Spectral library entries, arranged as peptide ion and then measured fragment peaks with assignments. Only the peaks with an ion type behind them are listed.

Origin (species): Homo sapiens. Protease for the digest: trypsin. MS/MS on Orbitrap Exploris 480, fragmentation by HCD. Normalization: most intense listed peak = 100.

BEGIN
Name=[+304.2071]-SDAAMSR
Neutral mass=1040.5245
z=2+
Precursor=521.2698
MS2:
112.087 , 16.5 = Imm-R-NH3
157.109 , 2.8 = y1-H2O
158.092 , 21.2 = y1-NH3
175.119 , 73.4 = y1
244.141 , 2.7 = y2-H2O
245.125 , 22.8 = y2-NH3
258.108 , 6.2 = internal DAA
262.151 , 11.3 = y2
274.123 , 2.2 = internal AAM
305.215 , 9.0 = whole tag
364.251 , 2.2 = a1
376.165 , 11.9 = y3-NH3
392.247 , 9.2 = b1
393.192 , 5.1 = y3
447.203 , 2.7 = y4-NH3
464.229 , 6.2 = y4
507.274 , 23.4 = b2
512.264 , 3.5 = precursor-H2O++
517.256 , 5.0 = y5-H2O
518.238 , 3.6 = y5-NH3
535.266 , 100.0 = y5
550.317 , 2.2 = a3
578.311 , 24.9 = b3
621.354 , 6.1 = a4
633.267 , 3.1 = y6-NH3
649.348 , 41.7 = b4
650.293 , 3.9 = y6
780.389 , 9.2 = b5
END
ID confidence: 99%

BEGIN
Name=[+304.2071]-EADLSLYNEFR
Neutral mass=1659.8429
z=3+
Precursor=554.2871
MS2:
112.087 , 3.1 = Imm-R-NH3
120.081 , 100.0 = Imm-F
136.076 , 44.7 = Imm-Y
158.092 , 7.6 = y1-NH3
173.128 , 12.5 = internal LS-CO
175.119 , 23.9 = y1
183.113 , 4.1 = internal LS-H2O
187.071 , 2.2 = internal AD
201.123 , 8.0 = internal LS
216.097 , 2.2 = internal NE-CO
229.118 , 3.5 = internal DL
244.092 , 5.2 = internal NE
278.113 , 6.3 = internal YN
305.160 , 7.8 = y2-NH3
305.214 , 8.3 = whole tag
322.187 , 21.6 = y2
391.162 , 2.0 = internal NEF
406.262 , 3.4 = a1
407.155 , 3.1 = internal YNE
433.219 , 1.8 = y3-H2O
434.256 , 17.9 = b1
451.229 , 5.4 = y3
487.284 , 2.3 = b2-H2O
505.294 , 12.0 = b2
548.246 , 6.4 = y4-NH3
565.272 , 20.5 = y4
620.320 , 79.0 = b3
705.409 , 3.4 = a4
711.309 , 3.2 = y5-NH3
728.336 , 41.5 = y5
733.404 , 13.8 = b4
792.442 , 3.4 = a5
802.426 , 19.1 = b5-H2O
820.437 , 11.7 = b5
841.419 , 10.8 = y6
928.451 , 10.8 = y7
END
ID confidence: 99%

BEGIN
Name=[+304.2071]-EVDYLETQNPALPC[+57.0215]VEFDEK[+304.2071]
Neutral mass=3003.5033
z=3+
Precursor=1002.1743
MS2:
136.076 , 26.5 = Imm-Y
141.102 , 18.2 = internal PA-CO
169.097 , 37.9 = internal PA
212.103 , 24.4 = internal NP
230.096 , 12.3 = internal PC[+57.0215]-CO
230.113 , 18.4 = internal TQ
232.111 , 6.1 = internal C[+57.0215]V-CO
243.108 , 11.0 = internal QN
243.133 , 7.7 = internal LE
258.090 , 36.7 = internal PC[+57.0215]
260.106 , 4.3 = internal C[+57.0215]V
282.181 , 6.6 = internal PAL
283.140 , 10.5 = internal NPA
305.214 , 9.1 = whole tag
341.145 , 3.9 = internal ETQ-H2O
344.156 , 11.6 = internal TQN
357.159 , 13.6 = internal PC[+57.0215]V
359.155 , 2.4 = internal ETQ
389.148 , 3.8 = internal C[+57.0215]VE
406.261 , 3.6 = a1
434.256 , 18.7 = b1
451.319 , 27.2 = y1
486.201 , 10.0 = internal PC[+57.0215]VE
505.330 , 2.6 = a2
527.274 , 5.5 = y6-NH3++
533.325 , 14.2 = b2
562.351 , 5.0 = y2-H2O
580.362 , 30.6 = y2
633.270 , 2.4 = internal PC[+57.0215]VEF
648.352 , 75.0 = b3
664.329 , 6.7 = y8++
695.389 , 24.4 = y3
747.876 , 4.4 = y10-NH3++
748.297 , 4.1 = internal PC[+57.0215]VEFD
783.420 , 8.3 = a4
811.414 , 100.0 = b4
842.457 , 24.4 = y4
896.503 , 6.4 = a5
924.498 , 63.0 = b5
953.489 , 4.1 = y5-H2O
971.499 , 21.2 = y5
1025.545 , 5.0 = a6
1053.541 , 55.3 = b6
1070.568 , 11.9 = y6
1136.579 , 11.7 = b7-H2O
1154.590 , 14.7 = b7
1230.599 , 4.7 = y7
1264.637 , 5.1 = b8-H2O
1282.648 , 10.3 = b8
1309.641 , 3.5 = y8-H2O
1327.651 , 45.0 = y8
1368.693 , 2.7 = a9
1379.669 , 4.9 = b9-NH3
1396.690 , 12.9 = b9
END
ID confidence: 99%

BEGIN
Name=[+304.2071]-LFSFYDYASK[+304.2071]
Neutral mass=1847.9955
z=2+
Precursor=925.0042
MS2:
120.081 , 32.4 = Imm-F
136.076 , 16.6 = Imm-Y
305.214 , 73.5 = whole tag
390.303 , 41.8 = a1
418.298 , 100.0 = b1
451.319 , 67.7 = y1
537.375 , 6.9 = a2
538.352 , 66.5 = y2
565.367 , 31.3 = b2
609.389 , 43.9 = y3
634.388 , 7.5 = b3-H2O
652.399 , 27.7 = b3
771.473 , 12.3 = a4
772.450 , 25.4 = y4
781.458 , 6.4 = b4-H2O
799.466 , 17.5 = b4
887.479 , 13.5 = y5
962.532 , 9.7 = b5
1050.542 , 7.3 = y6
1077.557 , 44.6 = b6
1240.617 , 10.3 = b7
1311.664 , 7.2 = b8
1414.691 , 6.9 = y9-NH3
END
ID confidence: 99%

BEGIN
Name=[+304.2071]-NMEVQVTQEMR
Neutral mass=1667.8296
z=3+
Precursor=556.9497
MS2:
112.087 , 7.6 = Imm-R-NH3
158.092 , 14.0 = y1-NH3
173.128 , 4.8 = internal VT-CO
175.119 , 51.0 = y1
183.113 , 17.7 = internal VT-H2O
200.139 , 6.6 = internal VQ-CO
201.123 , 6.3 = internal VT
212.103 , 8.7 = internal TQ-H2O
228.134 , 12.0 = internal VQ
230.114 , 11.9 = internal TQ
258.108 , 5.4 = internal QE
261.090 , 6.5 = internal ME
289.133 , 8.5 = y2-NH3
305.214 , 30.6 = whole tag
306.159 , 31.9 = y2
359.156 , 7.3 = internal TQE
391.263 , 6.2 = a1
419.257 , 79.3 = b1
435.202 , 7.6 = y3
522.303 , 14.1 = a2
546.234 , 6.7 = y4-NH3
550.298 , 57.8 = b2
563.261 , 14.4 = y4
651.346 , 16.0 = a3
664.308 , 45.5 = y5
679.340 , 100.0 = b3
750.413 , 4.8 = a4
763.376 , 36.4 = y6
778.408 , 22.5 = b4
874.408 , 15.8 = y7-NH3
878.468 , 3.9 = a5
891.434 , 22.4 = y7
906.466 , 9.4 = b5
990.507 , 7.2 = y8
END
ID confidence: 99%

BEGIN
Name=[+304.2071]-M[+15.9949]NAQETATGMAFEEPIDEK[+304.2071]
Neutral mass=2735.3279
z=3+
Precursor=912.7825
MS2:
120.081 , 36.7 = Imm-F
260.106 , 5.4 = internal GMA
290.116 , 7.0 = internal TGM
305.214 , 40.2 = whole tag
326.171 , 13.2 = internal PID
406.161 , 5.8 = internal FEE
451.320 , 70.0 = y1
452.249 , 14.1 = b1
453.266 , 21.3 = y5++
502.294 , 5.1 = b2-CH4SO
562.352 , 8.4 = y2-H2O
566.292 , 15.6 = b2
573.330 , 6.7 = b3-CH4SO
580.362 , 45.5 = y2
637.330 , 43.9 = b3
695.389 , 68.5 = y3
701.390 , 11.9 = b4-CH4SO
765.388 , 34.3 = b4
808.473 , 17.6 = y4
830.433 , 15.3 = b5-CH4SO
894.429 , 32.5 = b5
905.526 , 100.0 = y5
931.479 , 7.0 = b6-CH4SO
977.466 , 5.6 = b6-H2O
995.486 , 16.0 = b6
1002.513 , 7.4 = b7-CH4SO
1016.558 , 8.7 = y6-H2O
1034.567 , 12.4 = y6
1066.513 , 12.5 = b7
1103.568 , 4.6 = b8-CH4SO
1160.589 , 7.4 = b9-CH4SO
1163.612 , 10.8 = y7
1167.567 , 6.9 = b8
1224.585 , 10.9 = b9
1291.630 , 5.7 = b10-CH4SO
1310.683 , 7.3 = y8
1355.628 , 6.7 = b10
END
ID confidence: 99%